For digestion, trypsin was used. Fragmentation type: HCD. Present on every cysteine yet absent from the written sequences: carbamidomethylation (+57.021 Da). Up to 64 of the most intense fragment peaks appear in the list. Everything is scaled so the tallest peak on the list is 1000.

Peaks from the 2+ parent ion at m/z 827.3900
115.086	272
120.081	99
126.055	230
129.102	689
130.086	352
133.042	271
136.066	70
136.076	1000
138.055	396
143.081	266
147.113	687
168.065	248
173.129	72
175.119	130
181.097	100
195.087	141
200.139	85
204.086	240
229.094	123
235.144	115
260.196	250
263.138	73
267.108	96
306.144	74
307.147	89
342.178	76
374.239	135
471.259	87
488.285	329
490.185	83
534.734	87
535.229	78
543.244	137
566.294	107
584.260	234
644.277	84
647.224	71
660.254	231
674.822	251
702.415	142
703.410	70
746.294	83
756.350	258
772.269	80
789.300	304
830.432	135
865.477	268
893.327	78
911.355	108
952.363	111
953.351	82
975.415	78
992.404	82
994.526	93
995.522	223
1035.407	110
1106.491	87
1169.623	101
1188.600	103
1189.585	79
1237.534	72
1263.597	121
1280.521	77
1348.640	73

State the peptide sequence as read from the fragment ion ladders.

Given a precursor m/z of 827.3900 and a charge of 2+, the neutral mass equals 1652.765 Da.

Start at 19.018 (water plus a proton) and follow the y series from the C-terminus:
y1 147.113: +128.095 = K
y2 260.196: +113.083 = L/I
y3 374.239: +114.043 = N
y4 488.285: +114.046 = N
y6 702.415: +214.130 = possibly L/I + T (order not shown)
y7 865.477: +163.062 = Y
y8 994.526: +129.049 = E
y10 1188.600: +194.074 = possibly G + H (order not shown)
y11 1348.640: +160.040 = C(+57.02)
Gap from the last y ion to MH+: 305.13 = an unread stretch

The b ions, taken from the N-terminus, build up from a proton (1.007):
b(n) 143.081: +142.074 = tentatively A + A
b(n) 306.144: +163.063 = Y
b(n) 660.254: +354.110 = an unread stretch
b(n) 789.300: +129.046 = E
b(n) 952.363: +163.063 = Y
b(n) 1280.521: +328.158 = an unread stretch
Step from the last b ion to MH+ less water: 355.24 = an unread stretch

Together the steps give (142.074 Da)YC(194.074 Da)EY(214.130 Da)NNLK, with each open stretch written as its mass. L stands for leucine or isoleucine, which have the same mass.

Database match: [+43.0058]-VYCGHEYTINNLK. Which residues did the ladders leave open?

142.074 = [+43.0058]-V (calculated 142.074)
194.074 = GH (calculated 194.080)
214.130 = TI (calculated 214.132)
The whole peptide comes to 1652.762 Da, against 1652.765 measured.

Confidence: 99%
Fragment matches: a(1) (115.086); y(1)-18 (129.102); y(1)-17 (130.086); immonium C(cam) (133.042); immonium Y (136.076); b(1) (143.081); y(1) (147.113); int GH (195.087); int NN (229.094); y(2) (260.196); int HE (267.108); b(2) (306.144); int INN (342.178); y(3) (374.239); y(4)-17 (471.259); y(4) (488.285); y(9)^2 (566.294); b(5) (660.254); y(11)^2 (674.822); y(6) (702.415); y(12)^2 (756.350); b(6) (789.300); y(7) (865.477); b(7) (952.363); y(8) (994.526); b(8)-18 (1035.407); y(10) (1188.600); b(10) (1280.521); y(11) (1348.640)